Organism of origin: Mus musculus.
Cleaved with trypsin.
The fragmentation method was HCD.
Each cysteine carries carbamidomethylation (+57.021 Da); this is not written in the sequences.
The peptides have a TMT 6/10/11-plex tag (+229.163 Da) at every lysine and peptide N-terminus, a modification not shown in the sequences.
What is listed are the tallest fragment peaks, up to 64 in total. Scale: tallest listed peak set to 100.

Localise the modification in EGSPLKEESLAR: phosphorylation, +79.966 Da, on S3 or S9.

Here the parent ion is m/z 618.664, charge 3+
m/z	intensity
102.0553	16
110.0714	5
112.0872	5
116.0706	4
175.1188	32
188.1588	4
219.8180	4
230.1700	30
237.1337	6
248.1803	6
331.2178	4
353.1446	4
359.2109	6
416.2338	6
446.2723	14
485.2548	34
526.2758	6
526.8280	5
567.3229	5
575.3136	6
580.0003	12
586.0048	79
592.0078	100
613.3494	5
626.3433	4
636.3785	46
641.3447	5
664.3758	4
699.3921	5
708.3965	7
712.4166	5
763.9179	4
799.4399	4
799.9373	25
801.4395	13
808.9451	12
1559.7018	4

The evidence from y4 at 446.2723, y5 at 575.3136 and y9^2 at 636.3785 fits S3 and not S9. The modification is on S3: EGS(ph)PLKEESLAR.

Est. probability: 0.99
Identified fragments: [(102.0553, "immonium E"), (112.0872, "immonium R-NH3"), (175.1188, "y1"), (230.1700, "cleaved tag"), (331.2178, "a1"), (359.2109, "b1"), (416.2338, "b2"), (446.2723, "y4"), (485.2548, "b3-H3PO4"), (526.8280, "b6-H3PO4^2"), (575.3136, "y5"), (586.0048, "precursor-H3PO4^3"), (636.3785, "y9^2"), (699.3921, "b9-H3PO4^2")]